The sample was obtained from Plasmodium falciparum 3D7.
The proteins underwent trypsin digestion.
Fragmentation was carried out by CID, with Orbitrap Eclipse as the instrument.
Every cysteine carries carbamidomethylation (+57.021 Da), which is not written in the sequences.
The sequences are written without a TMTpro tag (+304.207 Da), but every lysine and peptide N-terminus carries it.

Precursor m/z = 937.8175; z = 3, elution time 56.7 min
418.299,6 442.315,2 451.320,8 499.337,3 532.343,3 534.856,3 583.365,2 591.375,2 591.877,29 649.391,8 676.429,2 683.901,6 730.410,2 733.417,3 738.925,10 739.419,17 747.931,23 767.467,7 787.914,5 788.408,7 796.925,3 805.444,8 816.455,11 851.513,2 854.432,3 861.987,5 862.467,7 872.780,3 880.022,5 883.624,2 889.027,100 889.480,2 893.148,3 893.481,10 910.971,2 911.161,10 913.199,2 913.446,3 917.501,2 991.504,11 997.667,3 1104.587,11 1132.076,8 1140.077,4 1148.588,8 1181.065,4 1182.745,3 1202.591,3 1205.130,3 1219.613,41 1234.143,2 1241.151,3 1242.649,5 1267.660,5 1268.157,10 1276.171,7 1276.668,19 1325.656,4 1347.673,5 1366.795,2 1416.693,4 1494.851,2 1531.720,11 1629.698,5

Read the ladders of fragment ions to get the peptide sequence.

A precursor at m/z 937.8175 with charge 3+ means a neutral mass of 2810.431 Da.

With water plus a proton (19.018) as the starting point, the y ladder from the C-terminus reads:
y1 451.320: +432.302 = K(+304.21)
y2 883.624: +432.304 = K(+304.21)
y3 997.667: +114.043 = N
y5 1182.745: +185.078 = a gap that could be A + N, or G + Q
How far from the last y ion to MH+? 1628.69 = a stretch that the mass alone does not identify

b series (read from the N-terminus; start 1.007, a proton):
b1 418.299: +417.292 = L/I with the terminal +304.21
b2 532.343: +114.044 = N
b4 733.417: +201.074 = a gap that could be N + S
b5 862.467: +129.050 = E
b6 991.504: +129.037 = E
b7 1104.587: +113.083 = L/I
b8 1219.613: +115.026 = D
b9 1347.673: +128.060 = Q
b 1629.698: +282.025 = a stretch that the mass alone does not identify

Combined: LN(201.074 Da)EELDQ(282.025 Da)(185.078 Da)NKK. These steps give only the mass of each gap. L stands for leucine or isoleucine, which have the same mass.

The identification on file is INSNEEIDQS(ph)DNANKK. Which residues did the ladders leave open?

SN weighs 201.075, for the gap of 201.074.
S(ph)D weighs 282.025, for the gap of 282.025.
NA weighs 185.080, for the gap of 185.078.
Peptide mass: 2810.427 Da (calculated).

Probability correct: 0.99
Annotation: {"y1": 451.320, "y2": 883.624, "y2 2+": 442.315, "y3": 997.667, "y3 2+": 499.337, "y4 2+": 534.856, "y5": 1182.745, "y5 2+": 591.877, "y6 2+": 649.391, "y8 2+": 796.925, "y9 2+": 854.432, "y10 2+": 910.971, "b1": 418.299, "b2": 532.343, "b4": 733.417, "b5": 862.467, "b6": 991.504, "b7": 1104.587, "b8": 1219.613, "b9": 1347.673, "b11": 1629.698, "b15 2+": 1181.065, "y5-NH3 2+": 583.365, "y7-H3PO4": 1366.795, "y7-H3PO4 2+": 683.901, "y8-H3PO4": 1494.851, "y8-H3PO4 2+": 747.931, "y8-H2O 2+": 787.914, "y8-NH3 2+": 788.408, "y9-H3PO4 2+": 805.444, "y10-H3PO4 2+": 861.987, "y15-H3PO4 2+": 1148.588, "b8-NH3": 1202.591, "b10-H3PO4": 1416.693, "b11-H3PO4": 1531.720, "b15-H3PO4 2+": 1132.076, "a3": 591.375}